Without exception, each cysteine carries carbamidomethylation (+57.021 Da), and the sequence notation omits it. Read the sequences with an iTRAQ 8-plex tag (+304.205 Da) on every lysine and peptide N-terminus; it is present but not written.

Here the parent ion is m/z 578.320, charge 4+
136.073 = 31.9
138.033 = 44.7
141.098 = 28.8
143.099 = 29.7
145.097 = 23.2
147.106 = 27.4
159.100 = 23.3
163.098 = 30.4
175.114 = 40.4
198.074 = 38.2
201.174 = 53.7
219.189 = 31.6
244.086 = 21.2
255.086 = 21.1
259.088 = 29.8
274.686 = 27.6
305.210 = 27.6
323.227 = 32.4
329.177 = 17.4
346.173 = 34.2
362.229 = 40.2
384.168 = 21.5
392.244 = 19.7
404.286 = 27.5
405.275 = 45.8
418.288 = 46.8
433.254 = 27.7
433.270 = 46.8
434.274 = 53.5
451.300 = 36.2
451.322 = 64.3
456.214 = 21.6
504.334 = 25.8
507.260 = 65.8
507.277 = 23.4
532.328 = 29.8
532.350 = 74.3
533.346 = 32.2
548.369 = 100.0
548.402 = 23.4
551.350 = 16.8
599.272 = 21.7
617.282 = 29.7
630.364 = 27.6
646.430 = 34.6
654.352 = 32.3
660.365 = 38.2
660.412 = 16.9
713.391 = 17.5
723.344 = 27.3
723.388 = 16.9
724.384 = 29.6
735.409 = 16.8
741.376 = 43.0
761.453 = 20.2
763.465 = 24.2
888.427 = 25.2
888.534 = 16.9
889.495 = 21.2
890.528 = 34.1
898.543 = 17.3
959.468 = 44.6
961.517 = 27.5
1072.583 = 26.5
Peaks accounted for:
451.322  y1 +K
548.369  y2 +P
274.686  y2^2
763.465  y4 +TN
392.244  b1 +S
507.277  b2 +D
654.352  b3 +F
741.376  b4 +S
888.427  b5 +F
959.468  b6 +A
Assignment: SDFSFALFTGGLTNPK (99%)
PTMs: only the fixed ones
Chemical formula: C93[13C]14H164N24[15N]2O30
Theoretical neutral mass: 2309.2517 Da
Share of listed intensity explained: 20%
Bonds covered: 9 of 15
Precursor neutral mass: 2309.251 Da

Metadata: This sample is of Arachis hypogaea origin. The protein sample was treated with trypsin for digestion. Instrument = TripleTOF 5600.